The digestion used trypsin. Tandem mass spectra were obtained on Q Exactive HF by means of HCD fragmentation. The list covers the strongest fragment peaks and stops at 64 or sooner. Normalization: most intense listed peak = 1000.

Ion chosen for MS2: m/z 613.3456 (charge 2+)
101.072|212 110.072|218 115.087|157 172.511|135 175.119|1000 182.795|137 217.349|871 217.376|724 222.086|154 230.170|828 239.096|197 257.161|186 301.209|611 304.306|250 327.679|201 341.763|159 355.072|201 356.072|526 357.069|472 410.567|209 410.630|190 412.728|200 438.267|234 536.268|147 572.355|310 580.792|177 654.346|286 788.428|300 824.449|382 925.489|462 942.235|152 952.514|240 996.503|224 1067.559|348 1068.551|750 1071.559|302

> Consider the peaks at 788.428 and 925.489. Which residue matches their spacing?
The gap comes to 137.061. The residue that fits is histidine (H), residue mass 137.059.

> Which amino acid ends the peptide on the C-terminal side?
R (arginine).

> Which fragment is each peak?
[(175.12, "y1"), (572.36, "y5"), (788.43, "y7"), (925.49, "y8"), (301.21, "b1"), (438.27, "b2"), (654.35, "b4"), (327.68, "b4(2+)"), (824.45, "b6"), (412.73, "b6(2+)"), (952.51, "b7"), (257.16, "y2-NH3"), (101.07, "immonium Q"), (110.07, "immonium H"), (230.17, "whole tag")]

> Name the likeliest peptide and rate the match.
[+229.1629]-AHSEVAQVR
P(correct): 0.99